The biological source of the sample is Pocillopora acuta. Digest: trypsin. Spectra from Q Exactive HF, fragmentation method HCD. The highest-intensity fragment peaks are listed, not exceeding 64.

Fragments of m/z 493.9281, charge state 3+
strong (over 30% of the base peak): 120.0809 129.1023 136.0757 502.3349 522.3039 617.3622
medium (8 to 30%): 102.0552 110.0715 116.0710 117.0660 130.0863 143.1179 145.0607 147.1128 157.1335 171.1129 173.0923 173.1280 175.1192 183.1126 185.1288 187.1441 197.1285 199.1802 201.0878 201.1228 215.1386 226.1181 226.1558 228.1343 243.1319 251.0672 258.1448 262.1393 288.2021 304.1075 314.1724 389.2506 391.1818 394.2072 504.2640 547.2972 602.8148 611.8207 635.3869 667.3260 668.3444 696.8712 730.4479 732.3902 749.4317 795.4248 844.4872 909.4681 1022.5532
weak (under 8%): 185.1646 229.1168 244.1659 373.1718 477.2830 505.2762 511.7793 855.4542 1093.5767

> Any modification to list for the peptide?
No modification to report.

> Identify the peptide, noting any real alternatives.
SGLEALNKYLEDK
ID confidence: very high, 99%
Competing matches: none

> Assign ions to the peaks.
* 102.06 = imm E
* 117.07 = a2+
* 129.10 = y1-H2O+
* 130.09 = y1-NH3+
* 136.08 = imm Y
* 145.06 = b2+
* 147.11 = y1+
* 258.14 = b3+
* 262.14 = y2+
* 314.17 = internal LEA
* 373.17 = y3-H2O+
* 391.18 = y3+
* 504.26 = y4+
* 511.78 = y8++
* 547.30 = y9++
* 602.81 = y10-H2O++
* 611.82 = y10++
* 667.33 = y5+
* 696.87 = y12++
* 795.42 = y6+
* 909.47 = y7+
* 1022.55 = y8+

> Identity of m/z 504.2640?
m/z 504.2640 is assigned as y4+, that is, the last 4 residues (LEDK), charge 1+.

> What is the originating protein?
Elongation factor 1-beta (pdam_00004461, A0A3M6URP3, Pocillopora damicornis), residues 10 to 22 (shared; other genes: 1).

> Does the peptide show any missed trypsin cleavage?
Cleavage did not occur after K8; the total is 1.

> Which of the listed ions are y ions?
y1, y2, y3, y4, y5, y6, y7, y8, y9, y10 and y12.